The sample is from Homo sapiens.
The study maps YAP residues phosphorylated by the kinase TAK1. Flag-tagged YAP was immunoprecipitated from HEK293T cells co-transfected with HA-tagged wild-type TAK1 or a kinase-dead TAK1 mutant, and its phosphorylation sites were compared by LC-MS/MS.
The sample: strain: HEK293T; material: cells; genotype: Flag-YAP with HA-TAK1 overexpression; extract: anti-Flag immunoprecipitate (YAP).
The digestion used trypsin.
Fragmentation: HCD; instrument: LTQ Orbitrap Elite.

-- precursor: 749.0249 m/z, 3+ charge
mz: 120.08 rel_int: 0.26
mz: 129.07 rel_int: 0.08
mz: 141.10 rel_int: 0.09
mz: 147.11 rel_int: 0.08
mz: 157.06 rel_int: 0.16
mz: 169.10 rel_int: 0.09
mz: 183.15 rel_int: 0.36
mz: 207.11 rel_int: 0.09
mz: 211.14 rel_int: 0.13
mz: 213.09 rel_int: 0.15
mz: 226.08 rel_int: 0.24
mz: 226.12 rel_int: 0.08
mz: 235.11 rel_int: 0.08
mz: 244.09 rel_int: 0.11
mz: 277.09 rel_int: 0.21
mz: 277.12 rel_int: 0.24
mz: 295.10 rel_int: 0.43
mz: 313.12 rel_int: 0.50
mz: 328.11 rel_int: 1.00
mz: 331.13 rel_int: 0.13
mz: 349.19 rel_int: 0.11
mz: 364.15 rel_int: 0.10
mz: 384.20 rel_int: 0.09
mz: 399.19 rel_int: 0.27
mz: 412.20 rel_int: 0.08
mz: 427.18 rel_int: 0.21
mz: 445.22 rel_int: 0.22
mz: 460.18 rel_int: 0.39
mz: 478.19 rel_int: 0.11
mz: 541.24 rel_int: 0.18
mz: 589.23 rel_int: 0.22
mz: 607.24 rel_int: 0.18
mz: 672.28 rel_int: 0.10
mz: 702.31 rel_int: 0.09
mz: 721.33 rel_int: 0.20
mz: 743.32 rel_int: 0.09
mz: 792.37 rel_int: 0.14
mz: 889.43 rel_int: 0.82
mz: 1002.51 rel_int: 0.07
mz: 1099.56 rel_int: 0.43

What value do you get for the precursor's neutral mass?
Computed: 2244.053 Da. Method: (m/z − 1.00728) × 3.

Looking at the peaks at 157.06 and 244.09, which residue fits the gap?
The residue matching the gap of 87.03 is serine (S), residue mass 87.03.

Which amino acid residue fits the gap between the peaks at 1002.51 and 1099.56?
A difference of 97.05 is observed; it matches proline (P), residue mass 97.05.

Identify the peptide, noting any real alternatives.
[+27.9949]-QSSFEIPDDVPLPAGWEMAK
Match confidence: 90%

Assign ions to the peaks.
- 147.11: y1
- 349.19: y3
- 721.33: y6
- 792.37: y7
- 889.43: y8
- 445.22: y8++
- 1002.51: y9
- 1099.56: y10
- 157.06: b1
- 244.09: b2
- 331.13: b3
- 478.19: b4
- 607.24: b5
- 226.08: b2-H2O
- 313.12: b3-H2O
- 460.18: b4-H2O
- 589.23: b5-H2O
- 702.31: b6-H2O
- 129.07: a1
- 141.10: int. PA-CO
- 169.10: int. PA
- 183.15: int. IP-CO
- 207.11: int. SF-CO
- 211.14: int. IP
- 213.09: int. PD
- 226.12: int. PAG
- 235.11: int. SF
- 277.12: int. FE
- 328.11: int. PDD
- 364.15: int. SFE
- 412.20: int. PAGW
- 427.18: int. PDDV
- 541.24: int. PAGWE
- 672.28: int. PAGWEM
- 120.08: immonium F

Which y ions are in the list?
y1, y3, y6, y7, y8, y9 and y10.